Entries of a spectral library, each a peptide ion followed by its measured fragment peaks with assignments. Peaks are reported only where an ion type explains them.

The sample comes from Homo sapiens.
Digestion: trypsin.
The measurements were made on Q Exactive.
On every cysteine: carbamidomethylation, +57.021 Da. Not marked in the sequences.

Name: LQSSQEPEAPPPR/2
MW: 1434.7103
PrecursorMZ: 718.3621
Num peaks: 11
216.097 11 internal-QS
242.149 54 b2+
298.142 9 internal-PEA
369.225 13 y3+
466.278 84 y4+
537.316 17 y5+
652.816 11 y12-H2O++
673.319 15 b6+
763.408 100 y7+
892.447 12 y8+
1194.588 90 y11+
Probability: 0.99

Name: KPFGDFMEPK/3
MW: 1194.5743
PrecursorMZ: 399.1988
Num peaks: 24
102.055 7 E immonium
104.053 27 M immonium
120.081 100 F immonium
129.102 18 y1-H2O+
130.087 7 y1-NH3+
147.113 16 y1+
173.056 2 internal-GD
178.102 2 y3-H2O++
226.155 19 b2+
244.166 57 y2+
320.124 2 internal-FGD
326.159 2 y5++
355.197 35 y3-H2O+
373.219 6 b3+
417.177 13 internal-PFGD
430.244 4 b4+
504.248 15 y4+
527.261 5 b5-H2O+
528.250 2 b5-NH3+
545.272 22 b5+
651.315 2 y5+
674.329 2 b6-H2O+
692.342 11 b6+
823.376 2 b7+
Probability: 0.99

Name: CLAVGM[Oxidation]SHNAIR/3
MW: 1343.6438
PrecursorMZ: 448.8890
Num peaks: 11
110.071 19 H immonium
175.119 30 y1+
246.127 100 a2+
274.122 20 b2+
345.159 9 b3+
419.222 29 y8-CH4SO++
451.221 38 y8++
473.282 10 y4+
536.269 8 y10++
697.375 16 y6+
837.432 9 y8-CH4SO+
Probability: 0.99